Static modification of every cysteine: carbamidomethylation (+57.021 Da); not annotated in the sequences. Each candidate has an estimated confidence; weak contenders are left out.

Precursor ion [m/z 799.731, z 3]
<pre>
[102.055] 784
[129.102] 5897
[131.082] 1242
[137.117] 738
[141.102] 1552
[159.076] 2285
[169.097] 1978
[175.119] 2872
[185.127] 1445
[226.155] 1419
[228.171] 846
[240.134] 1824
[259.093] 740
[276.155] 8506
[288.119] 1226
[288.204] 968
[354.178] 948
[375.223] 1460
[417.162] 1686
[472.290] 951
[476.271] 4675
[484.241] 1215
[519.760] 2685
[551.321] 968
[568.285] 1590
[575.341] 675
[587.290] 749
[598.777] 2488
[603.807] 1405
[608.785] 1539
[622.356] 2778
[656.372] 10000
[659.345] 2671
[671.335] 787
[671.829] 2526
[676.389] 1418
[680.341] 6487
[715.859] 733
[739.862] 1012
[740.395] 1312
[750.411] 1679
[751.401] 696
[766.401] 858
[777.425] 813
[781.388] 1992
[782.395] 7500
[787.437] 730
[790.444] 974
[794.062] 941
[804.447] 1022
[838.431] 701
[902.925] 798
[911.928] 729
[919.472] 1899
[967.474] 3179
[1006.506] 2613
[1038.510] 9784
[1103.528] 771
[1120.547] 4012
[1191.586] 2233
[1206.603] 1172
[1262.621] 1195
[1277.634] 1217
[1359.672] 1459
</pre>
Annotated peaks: 102.06 imm(E), 131.08 a2, 141.10 internal AP-CO, 159.08 b2, 169.10 internal AP, 226.16 internal PK, 228.17 internal VK, 240.13 internal APA, 259.09 internal EE, 276.16 y2, 288.12 b3, 354.18 internal PAAN, 375.22 y3, 417.16 b4, 476.27 y4, 484.24 b9²⁺, 519.76 b10²⁺, 551.32 internal PKPVE, 568.29 b11²⁺, 575.34 y5, 587.29 y11-H2O²⁺, 603.81 b12²⁺, 622.36 internal PKPVEA, 671.34 y13-H2O²⁺, 671.83 y13-NH3²⁺, 676.39 y6, 680.34 y13²⁺, 715.86 y14²⁺, 739.86 b15²⁺, 794.06 p-NH3³⁺, 804.45 y7, 838.43 b8, 902.93 b18-H2O²⁺, 911.93 b18²⁺, 919.47 y8, 967.47 b9, 1006.51 y9, 1038.51 b10, 1103.53 y10-NH3, 1120.55 y10, 1191.59 y11, 1206.60 b12, 1262.62 y12, 1277.63 b13, 1359.67 y13
Peptide call: SAEEPKPVEAPAANSDQTVTVKE (confidence 99%)
Elemental formula: C101H165N27O40 | Calculated monoisotopic mass: 2396.1707 Da | Organism: Homo sapiens | Residues whose order the peaks leave open: S1-A2, P5-V8, K22-E23

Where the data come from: Organism(s): Homo sapiens. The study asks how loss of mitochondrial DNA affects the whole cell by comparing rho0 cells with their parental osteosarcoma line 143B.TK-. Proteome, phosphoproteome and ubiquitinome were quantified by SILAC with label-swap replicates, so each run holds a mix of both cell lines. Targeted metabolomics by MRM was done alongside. The sample: material: cells; strain: 143B.TK- and its rho0 derivative (mixed); method: SILAC labelling, Q Exactive; silac mix: rho0 cells versus parental 143B.TK- cells. For these spectra the fragmentation method was HCD.